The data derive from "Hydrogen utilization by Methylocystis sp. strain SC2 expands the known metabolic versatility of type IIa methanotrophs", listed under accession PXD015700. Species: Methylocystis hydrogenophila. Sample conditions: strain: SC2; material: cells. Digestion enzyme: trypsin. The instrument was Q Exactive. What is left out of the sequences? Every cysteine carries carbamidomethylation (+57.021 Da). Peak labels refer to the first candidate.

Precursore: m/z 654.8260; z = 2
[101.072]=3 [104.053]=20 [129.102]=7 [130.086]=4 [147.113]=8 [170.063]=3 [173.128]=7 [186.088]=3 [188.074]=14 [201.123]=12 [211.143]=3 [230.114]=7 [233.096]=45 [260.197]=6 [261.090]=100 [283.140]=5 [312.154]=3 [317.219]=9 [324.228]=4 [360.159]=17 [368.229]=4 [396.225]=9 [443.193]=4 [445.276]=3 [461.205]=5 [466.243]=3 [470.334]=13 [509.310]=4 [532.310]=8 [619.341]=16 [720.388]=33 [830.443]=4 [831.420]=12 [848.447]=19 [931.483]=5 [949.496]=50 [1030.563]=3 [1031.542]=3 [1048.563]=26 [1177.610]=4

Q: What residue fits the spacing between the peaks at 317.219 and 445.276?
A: It works out to 128.057, which fits glutamine (Q) (residue mass 128.059).

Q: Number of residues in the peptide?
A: Number of residues: 12.

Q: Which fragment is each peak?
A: 101.072 (immonium Q) | 104.053 (immonium M) | 129.102 (y1-H2O) | 130.086 (y1-NH3) | 147.113 (y1) | 173.128 (int(VT-CO)) | 186.088 (int(QG)) | 201.123 (int(VT)) | 230.114 (int(TQ)) | 233.096 (a2) | 260.197 (y2) | 261.090 (b2) | 317.219 (y3) | 360.159 (b3) | 443.193 (b4-H2O) | 445.276 (y4) | 461.205 (b4) | 466.243 (y9-H2O 2+) | 532.310 (y5) | 619.341 (y6) | 720.388 (y7) | 830.443 (y8-H2O) | 831.420 (y8-NH3) | 848.447 (y8) | 931.483 (y9-H2O) | 949.496 (y9) | 1031.542 (y10-NH3) | 1048.563 (y10) | 1177.610 (y11)

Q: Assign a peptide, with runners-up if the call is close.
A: MQ[Deamidated]VTQTSSQGLK
Estimated probability: 0.99